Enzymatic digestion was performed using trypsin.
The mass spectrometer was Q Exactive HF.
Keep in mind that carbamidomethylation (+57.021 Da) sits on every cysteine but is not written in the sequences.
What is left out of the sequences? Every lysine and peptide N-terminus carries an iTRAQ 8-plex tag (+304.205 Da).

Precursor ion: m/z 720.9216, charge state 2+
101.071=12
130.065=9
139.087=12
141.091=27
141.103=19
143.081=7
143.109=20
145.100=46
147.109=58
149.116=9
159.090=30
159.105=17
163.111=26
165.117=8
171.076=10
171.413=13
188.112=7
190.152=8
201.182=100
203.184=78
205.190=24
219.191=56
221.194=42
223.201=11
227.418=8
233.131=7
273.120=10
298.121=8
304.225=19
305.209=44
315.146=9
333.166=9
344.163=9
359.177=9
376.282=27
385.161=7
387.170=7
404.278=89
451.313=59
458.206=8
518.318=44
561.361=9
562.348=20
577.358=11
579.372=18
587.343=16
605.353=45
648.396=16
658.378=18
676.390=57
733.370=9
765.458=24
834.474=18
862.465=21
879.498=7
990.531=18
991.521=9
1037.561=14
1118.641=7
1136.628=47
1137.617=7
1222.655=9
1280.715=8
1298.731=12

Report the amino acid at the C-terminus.
Lysine, i.e. K.

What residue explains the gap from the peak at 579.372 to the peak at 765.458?
A residue mass of 186.079, that of tryptophan (W), matches the observed gap of 186.086.

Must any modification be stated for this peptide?
No, none to report.

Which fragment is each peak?
451.313 y1, 579.372 y2, 765.458 y3, 1037.561 y6, 404.278 b1, 518.318 b2, 605.353 b3, 676.390 b4, 862.465 b5, 990.531 b6, 561.361 y2-H2O, 562.348 y2-NH3, 587.343 b3-H2O, 658.378 b4-H2O, 376.282 a1, 577.358 a3, 648.396 a4, 834.474 a5, 273.120 int(NSA), 101.071 imm Q, 159.090 imm W, 305.209 intact tag

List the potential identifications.
VNSAWQK
Probability correct: 0.99

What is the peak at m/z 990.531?
m/z 990.531 is identified as b6, representing the first 6 residues (VNSAWQ), charge 1+.